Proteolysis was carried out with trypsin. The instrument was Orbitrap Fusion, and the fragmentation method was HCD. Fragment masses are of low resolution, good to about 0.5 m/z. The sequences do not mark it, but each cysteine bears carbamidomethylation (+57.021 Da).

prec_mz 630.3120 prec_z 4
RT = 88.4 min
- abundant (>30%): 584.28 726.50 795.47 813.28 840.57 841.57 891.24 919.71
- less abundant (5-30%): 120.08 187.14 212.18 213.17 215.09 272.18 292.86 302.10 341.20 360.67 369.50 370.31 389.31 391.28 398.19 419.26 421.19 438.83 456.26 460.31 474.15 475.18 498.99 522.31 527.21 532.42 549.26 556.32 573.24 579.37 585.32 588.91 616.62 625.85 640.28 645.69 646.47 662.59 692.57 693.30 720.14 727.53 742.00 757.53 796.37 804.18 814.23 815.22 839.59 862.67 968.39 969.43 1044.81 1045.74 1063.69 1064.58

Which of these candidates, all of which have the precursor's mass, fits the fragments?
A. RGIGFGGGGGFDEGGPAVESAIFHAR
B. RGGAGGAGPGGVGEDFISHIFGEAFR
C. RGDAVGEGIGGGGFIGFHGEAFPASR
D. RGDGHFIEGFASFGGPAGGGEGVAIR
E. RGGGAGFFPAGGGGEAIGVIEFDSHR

Answer: B
Match counts for b and y ions: 3 for A, 24 for B, 8 for C, 7 for D and 3 for E.

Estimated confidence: 0.99
Peak assignments:
mz,ion
120.08,immonium F
292.86,b8²⁺
341.20,b9²⁺
456.26,b6
522.31,y4
527.21,b7
579.37,y5
584.28,b8
585.32,b8 13C
726.50,y6
727.53,y6 13C
795.47,b11
796.37,b11 13C
813.28,y14²⁺
839.59,y7
840.57,b19²⁺
862.67,y15²⁺
891.24,y16²⁺
919.71,y17²⁺
968.39,y18²⁺
1063.69,y9 or b23²⁺